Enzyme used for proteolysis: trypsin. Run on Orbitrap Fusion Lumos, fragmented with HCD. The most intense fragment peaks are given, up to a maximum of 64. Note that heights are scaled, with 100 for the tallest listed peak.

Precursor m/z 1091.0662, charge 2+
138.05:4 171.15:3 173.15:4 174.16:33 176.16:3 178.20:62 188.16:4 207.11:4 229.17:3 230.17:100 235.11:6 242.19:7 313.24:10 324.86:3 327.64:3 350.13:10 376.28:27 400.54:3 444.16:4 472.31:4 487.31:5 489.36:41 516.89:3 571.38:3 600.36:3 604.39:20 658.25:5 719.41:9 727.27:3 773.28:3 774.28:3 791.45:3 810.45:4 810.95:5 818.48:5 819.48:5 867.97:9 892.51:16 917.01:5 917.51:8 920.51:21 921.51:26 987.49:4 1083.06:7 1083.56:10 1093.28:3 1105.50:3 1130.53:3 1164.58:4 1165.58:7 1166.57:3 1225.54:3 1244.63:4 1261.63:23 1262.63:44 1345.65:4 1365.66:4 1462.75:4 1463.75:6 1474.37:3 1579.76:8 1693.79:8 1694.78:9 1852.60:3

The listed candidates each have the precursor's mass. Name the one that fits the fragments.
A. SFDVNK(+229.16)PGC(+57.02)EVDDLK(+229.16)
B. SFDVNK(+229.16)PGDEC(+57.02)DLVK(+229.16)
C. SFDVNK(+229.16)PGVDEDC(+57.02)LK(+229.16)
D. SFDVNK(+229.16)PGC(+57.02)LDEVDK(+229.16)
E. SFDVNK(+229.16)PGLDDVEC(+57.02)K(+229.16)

Option A.

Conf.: 99%
Interpreted peaks:
  230.17 whole tag
  489.36 y2+
  376.28 y1+
  1261.63 y9+
  920.51 b6+
  604.39 y3+
  892.51 a6+
  350.13 b3+
  719.41 y4+
  235.11 b2+
  658.25 int PGC(+57.02)EVD
  819.48 y5+ isotope
  818.48 y5+
  207.11 a2+
  444.16 int PGC(+57.02)E
  1345.65 b10-H2O+
  1164.58 y8+
  571.38 int VNK(+229.16)